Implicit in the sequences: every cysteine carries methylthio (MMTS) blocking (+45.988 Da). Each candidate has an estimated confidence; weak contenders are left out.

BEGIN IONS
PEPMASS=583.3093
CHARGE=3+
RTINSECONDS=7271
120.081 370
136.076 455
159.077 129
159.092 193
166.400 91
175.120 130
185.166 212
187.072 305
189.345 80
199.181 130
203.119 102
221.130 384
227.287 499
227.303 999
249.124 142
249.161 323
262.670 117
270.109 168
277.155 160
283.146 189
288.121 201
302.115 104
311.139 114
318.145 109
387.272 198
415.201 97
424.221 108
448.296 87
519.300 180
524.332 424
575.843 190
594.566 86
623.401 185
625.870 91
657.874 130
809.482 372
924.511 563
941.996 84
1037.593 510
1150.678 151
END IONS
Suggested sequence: ADTFYLLDWVHVLR (99%)
Chemical formula: C84H122N20O21; Calculated monoisotopic mass: 1746.9093 Da; Precursor mass error: -1.9 ppm; Matched intensity: 69%; Cleavages seen: 10 of 13; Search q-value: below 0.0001; Measured neutral mass: 1746.906 Da
Marked peaks:
Imm-F 120.081
Imm-Y 136.076
a2 159.077
Imm-W 159.092
y1 175.120
b2 187.072
internal TF-CO 221.130
internal TF 249.124
internal YL-CO 249.161
y4++ 262.670
b3-H2O 270.109
internal YL 277.155
internal FY-CO 283.146
b3 288.121
internal DW 302.115
internal FY 311.139
y3 387.272
internal LDW 415.201
y8++ 519.300
y4 524.332
y9++ 575.843
y5 623.401
y6 809.482
y7 924.511
y8 1037.593
y9 1150.678

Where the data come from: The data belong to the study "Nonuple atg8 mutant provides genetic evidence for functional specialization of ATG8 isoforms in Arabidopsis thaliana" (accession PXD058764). This one is from Arabidopsis thaliana. Sample details: strain: Col-0; material: seedlings, 7-day-old; extract: streptavidin pull-down of biotinylated proteins, on-bead trypsin digest. The digesting enzyme was trypsin. Acquired on Orbitrap Exploris 480 with HCD.